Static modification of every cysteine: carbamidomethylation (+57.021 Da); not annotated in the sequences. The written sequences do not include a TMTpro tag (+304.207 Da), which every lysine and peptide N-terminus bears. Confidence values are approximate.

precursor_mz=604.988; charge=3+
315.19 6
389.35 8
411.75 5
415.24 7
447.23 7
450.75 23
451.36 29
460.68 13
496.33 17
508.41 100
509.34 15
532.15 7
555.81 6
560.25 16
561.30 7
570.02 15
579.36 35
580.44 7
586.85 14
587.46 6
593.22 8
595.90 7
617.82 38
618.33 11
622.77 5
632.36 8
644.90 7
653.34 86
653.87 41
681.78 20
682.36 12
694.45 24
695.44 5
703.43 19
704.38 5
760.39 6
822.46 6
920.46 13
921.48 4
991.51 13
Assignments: 451.36 = y1 +K, 508.41 = y2 +G, 579.36 = y3 +A, 694.45 = y4 +D, 822.46 = y5 +Q, 411.75 = y5^2+, 555.81 = y8^2+ +GCA, 632.36 = b4, 703.43 = b5 +A, 760.39 = b6 +G, 920.46 = b7 +C, 460.68 = b7^2+, 991.51 = b8 +A, 496.33 = b8^2+, 560.25 = b9^2+ +Q, 617.82 = b10^2+ +D, 653.34 = b11^2+ +A, 681.78 = b12^2+ +G, 509.34 = y2 isotope, 580.44 = y3 isotope, 695.44 = y4 isotope, 704.38 = b5 isotope, 921.48 = b7 isotope
Matches:
#1 AANAAGCAQDAGK - secure
Molecular formula: C62[13C]14H127N19[15N]4O25S; Theoretical neutral mass: 1811.9445 Da; Intensity explained: 72%; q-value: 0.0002; Source protein: Putative membrane protein (KY5_2011c, A0A291Q5N9); Taxon: Streptomyces formicae

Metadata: The sample comes from Streptomyces formicae. Sample details: material: whole-cell biomass; medium: SFM agar; time: 5 days growth. Proteolysis: trypsin. Mass spectrometer Orbitrap Eclipse, fragmentation CID. Fragment masses are of low resolution, good to about 0.5 m/z.